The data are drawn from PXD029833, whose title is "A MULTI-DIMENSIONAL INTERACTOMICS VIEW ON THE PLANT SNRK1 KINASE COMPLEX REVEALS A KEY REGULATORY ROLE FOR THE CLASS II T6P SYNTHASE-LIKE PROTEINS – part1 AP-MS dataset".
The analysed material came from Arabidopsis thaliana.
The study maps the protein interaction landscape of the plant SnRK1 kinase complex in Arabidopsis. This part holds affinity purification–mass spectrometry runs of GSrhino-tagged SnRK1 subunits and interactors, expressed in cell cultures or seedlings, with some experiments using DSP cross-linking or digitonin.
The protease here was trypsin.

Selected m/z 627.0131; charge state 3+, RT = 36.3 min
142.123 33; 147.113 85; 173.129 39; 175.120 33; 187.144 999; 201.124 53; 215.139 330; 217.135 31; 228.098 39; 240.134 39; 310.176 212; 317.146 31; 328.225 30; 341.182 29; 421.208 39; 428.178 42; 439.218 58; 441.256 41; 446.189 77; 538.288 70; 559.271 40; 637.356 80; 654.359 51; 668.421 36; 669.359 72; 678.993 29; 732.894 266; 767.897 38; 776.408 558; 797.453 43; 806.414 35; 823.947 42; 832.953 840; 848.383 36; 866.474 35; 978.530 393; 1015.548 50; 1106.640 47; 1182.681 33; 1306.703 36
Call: TIISGTAEKPMIVVEYK
Probability: 99%
Alternative assignments: none found
Molecular formula: C85H143N19O26S
Calculated monoisotopic mass: 1878.0172 Da
Mass error: +0.1 ppm
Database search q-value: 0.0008
Species: Arabidopsis thaliana
Specificity: one end was not made by the enzyme
Stretches of unproven order: T1-I2, G5-T6, A7-E8, P10-I12
Peak labels: 147.113 is y1+; 310.176 is y2+; 439.218 is y3+; 538.288 is y4+; 637.356 is y5+; 978.530 is y8+; 1106.640 is y9+; 1306.703 is y11+; 732.894 is y13++; 776.408 is y14++; 832.953 is y15++; 215.139 is b2+; 328.225 is b3+; 421.208 is y3-H2O+; 767.897 is y14-NH3++; 823.947 is y15-H2O++; 187.144 is a2+; 173.129 is IS-CO internal; 201.124 is IS internal; 317.146 is SGTA internal; 441.256 is PMIV internal